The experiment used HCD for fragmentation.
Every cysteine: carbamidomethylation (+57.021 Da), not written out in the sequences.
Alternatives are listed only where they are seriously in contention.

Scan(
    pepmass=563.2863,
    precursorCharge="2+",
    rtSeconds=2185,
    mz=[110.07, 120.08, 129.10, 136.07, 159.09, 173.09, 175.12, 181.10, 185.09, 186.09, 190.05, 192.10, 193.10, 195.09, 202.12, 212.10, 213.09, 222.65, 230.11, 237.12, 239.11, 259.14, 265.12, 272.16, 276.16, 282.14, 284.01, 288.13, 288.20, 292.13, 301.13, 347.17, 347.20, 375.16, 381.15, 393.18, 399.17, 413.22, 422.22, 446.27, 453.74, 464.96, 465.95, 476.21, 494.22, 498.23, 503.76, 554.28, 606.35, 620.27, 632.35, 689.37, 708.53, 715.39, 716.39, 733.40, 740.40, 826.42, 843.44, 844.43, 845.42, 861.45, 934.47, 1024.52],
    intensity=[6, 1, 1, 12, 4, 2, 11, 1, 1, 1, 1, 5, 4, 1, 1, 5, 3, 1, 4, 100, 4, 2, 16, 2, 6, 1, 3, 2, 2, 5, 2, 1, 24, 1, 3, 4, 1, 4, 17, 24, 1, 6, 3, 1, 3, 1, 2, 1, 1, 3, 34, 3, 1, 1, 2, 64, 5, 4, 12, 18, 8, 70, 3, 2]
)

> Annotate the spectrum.
175.12 = y1, 276.16 = y2, 347.20 = y3, 446.27 = y4, 632.35 = y5, 733.40 = y6, 861.45 = y7, 1024.52 = y8, 265.12 = b2, 393.18 = b3, 494.22 = b4, 259.14 = y2-NH3, 715.39 = y6-H2O, 843.44 = y7-H2O, 844.43 = y7-NH3, 422.22 = y7-H2O²⁺, 503.76 = y8-H2O²⁺, 375.16 = b3-H2O, 476.21 = b4-H2O, 237.12 = a2, 554.28 = p-H2O²⁺, 173.09 = internal AT, 202.12 = internal QT-CO, 212.10 = internal QT-H2O, 230.11 = internal QT, 272.16 = internal VAT, 288.13 = internal TW, 292.13 = internal YQ, 136.07 = imm. Y, 159.09 = imm. W

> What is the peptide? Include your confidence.
TYQTWVATR
Estimated probability: 0.99

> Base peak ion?
m/z 237.12 corresponds to a2, i.e. the first 2 residues (TY), charge 1+, minus CO.